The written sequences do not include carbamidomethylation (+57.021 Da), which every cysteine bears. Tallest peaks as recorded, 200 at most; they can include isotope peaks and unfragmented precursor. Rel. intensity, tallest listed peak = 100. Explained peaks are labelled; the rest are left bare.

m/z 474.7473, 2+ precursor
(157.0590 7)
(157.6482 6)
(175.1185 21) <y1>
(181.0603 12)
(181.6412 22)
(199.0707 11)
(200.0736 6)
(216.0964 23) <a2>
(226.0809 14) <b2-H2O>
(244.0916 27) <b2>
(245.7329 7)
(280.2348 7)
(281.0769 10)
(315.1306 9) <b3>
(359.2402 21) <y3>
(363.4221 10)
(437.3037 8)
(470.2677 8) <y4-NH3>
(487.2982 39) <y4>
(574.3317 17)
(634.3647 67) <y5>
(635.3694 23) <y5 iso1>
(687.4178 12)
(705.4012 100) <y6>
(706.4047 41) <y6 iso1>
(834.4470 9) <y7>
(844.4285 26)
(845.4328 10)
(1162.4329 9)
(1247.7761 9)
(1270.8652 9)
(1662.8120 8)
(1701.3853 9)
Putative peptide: NEAFQAIR
Posterior probability: 99%
Formula: C41H65N13O13
Calculated monoisotopic mass: 947.4825 Da
Protein's organism: Saccharomyces cerevisiae
Specificity: one end was not made by the enzyme
Order taken from the database: A6-I7

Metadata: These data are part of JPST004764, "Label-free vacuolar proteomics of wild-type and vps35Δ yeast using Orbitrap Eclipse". Sample organism: Saccharomyces cerevisiae. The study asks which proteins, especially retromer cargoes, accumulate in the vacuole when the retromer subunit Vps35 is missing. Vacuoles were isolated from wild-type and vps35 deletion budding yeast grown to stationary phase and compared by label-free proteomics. Conditions of this sample: strain: BY4741; material: isolated vacuoles; genotype: wild type; time: stationary phase. Enzymatic digestion was performed using trypsin. Note that the data were acquired on Orbitrap Eclipse with HCD fragmentation.